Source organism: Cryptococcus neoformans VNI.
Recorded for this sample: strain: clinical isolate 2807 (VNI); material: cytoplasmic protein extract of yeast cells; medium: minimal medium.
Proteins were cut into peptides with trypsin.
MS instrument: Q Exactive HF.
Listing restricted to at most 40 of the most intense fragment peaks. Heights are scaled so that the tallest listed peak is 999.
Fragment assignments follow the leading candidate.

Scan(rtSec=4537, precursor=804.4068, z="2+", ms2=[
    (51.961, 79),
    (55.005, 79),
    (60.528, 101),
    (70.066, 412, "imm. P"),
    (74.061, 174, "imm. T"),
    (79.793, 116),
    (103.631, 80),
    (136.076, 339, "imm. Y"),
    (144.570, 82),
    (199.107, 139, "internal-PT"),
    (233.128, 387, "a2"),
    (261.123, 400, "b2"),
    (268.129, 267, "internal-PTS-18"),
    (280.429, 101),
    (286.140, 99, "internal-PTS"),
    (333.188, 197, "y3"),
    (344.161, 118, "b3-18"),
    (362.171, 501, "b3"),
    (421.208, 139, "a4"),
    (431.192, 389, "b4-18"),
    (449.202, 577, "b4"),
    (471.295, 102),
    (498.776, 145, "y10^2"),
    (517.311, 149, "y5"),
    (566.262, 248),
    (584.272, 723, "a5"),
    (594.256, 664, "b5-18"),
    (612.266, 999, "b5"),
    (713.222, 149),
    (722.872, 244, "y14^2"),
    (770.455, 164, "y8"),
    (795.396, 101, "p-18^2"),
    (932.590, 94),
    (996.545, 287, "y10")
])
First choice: YPTSYPEGPVALASR, 99%
PTMs: none | Monoisotopic mass: 1606.7991 Da | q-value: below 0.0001 | Protein: Phytase (CNAG_06967, J9VRC7) | Location: 206-220 | Observed mass: 1606.799 Da | Order not fixed by the main ion series: P6-E7, G8-V10, A11-L12, A13-R15